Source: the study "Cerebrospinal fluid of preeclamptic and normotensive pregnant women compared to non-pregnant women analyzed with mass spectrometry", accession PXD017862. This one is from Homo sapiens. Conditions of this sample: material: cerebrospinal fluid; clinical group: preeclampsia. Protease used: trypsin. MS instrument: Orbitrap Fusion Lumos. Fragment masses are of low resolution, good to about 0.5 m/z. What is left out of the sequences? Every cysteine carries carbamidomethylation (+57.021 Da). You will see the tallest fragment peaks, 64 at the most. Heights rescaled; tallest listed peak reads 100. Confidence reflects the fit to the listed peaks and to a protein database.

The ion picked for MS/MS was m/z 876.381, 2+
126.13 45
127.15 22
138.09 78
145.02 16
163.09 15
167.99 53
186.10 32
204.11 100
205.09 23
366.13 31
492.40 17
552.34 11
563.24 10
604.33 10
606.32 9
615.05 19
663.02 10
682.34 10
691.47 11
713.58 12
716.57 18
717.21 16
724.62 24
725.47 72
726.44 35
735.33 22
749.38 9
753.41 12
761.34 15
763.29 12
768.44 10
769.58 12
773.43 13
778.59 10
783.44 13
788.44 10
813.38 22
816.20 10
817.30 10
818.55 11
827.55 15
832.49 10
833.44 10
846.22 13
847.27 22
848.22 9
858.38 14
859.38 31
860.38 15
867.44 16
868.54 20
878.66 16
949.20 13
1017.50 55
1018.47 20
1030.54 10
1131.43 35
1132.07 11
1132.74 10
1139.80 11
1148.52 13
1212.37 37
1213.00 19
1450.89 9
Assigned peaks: 186.10 (y2-H2O) | 204.11 (y2) | 492.40 (y6) | 563.24 (y7) | 604.33 (b6) | 691.47 (y8) | 717.21 (b7-H2O) | 735.33 (b7) | 783.44 (y16++) | 788.44 (y9-H2O) | 832.49 (b8) | 867.44 (p-H2O++) | 1017.50 (y11) | 1018.47 (y11 isotope) | 1148.52 (y12)
Proposed sequence: ADSSDKMPNDQASGSGGK
How sure: 90%
Theoretical neutral mass: 1750.7428 Da
Intensity explained: 27%
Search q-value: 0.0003
Protein match: Neogenin (NEO1, Q92859)
Protein positions: 1054-1071
Organism: Homo sapiens